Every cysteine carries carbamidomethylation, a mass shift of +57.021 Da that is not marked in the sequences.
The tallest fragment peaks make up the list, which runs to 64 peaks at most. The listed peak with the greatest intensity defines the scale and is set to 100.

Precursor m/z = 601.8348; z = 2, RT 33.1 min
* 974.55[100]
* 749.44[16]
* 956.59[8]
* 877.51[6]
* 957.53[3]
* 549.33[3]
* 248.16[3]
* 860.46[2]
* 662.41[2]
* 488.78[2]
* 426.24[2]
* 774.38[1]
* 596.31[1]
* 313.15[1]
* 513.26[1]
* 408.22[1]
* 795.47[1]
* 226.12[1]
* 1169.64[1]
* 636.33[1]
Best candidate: DIPQSISTITK [99%]
Modifications: none; Formula: C52H91N13O19; Calculated monoisotopic mass: 1201.6554 Da; Bond coverage: 6 of 10; From protein: Ferrichrome-iron receptor (BKM63_15575, A0A1J7CN82); Position in protein: 74-84; Organism: Flavobacterium johnsoniae; Observed mass: 1201.655 Da; Residues the ladder does not order: D1-I2, S7-I9, T10-K11
Fragment ions:
* 974.55[100] [y9]
* 749.44[16] [y7]
* 956.59[8] [?]
* 877.51[6] [y8]
* 957.53[3] [y9-NH3]
* 549.33[3] [y5]
* 248.16[3] [y2]
* 860.46[2] [?]
* 662.41[2] [y6]
* 488.78[2] [?]
* 426.24[2] [int(IPQS)]
* 774.38[1] [?]
* 596.31[1] [?]
* 313.15[1] [int(PQS)]
* 513.26[1] [?]
* 408.22[1] [?]
* 795.47[1] [?]
* 226.12[1] [int(PQ)]
* 1169.64[1] [?]
* 636.33[1] [b6-H2O]

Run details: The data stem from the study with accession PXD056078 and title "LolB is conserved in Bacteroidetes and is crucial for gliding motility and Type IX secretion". Organism of origin: Flavobacterium johnsoniae. Peptides were generated by digestion with trypsin. The measurements were made on timsTOF Pro.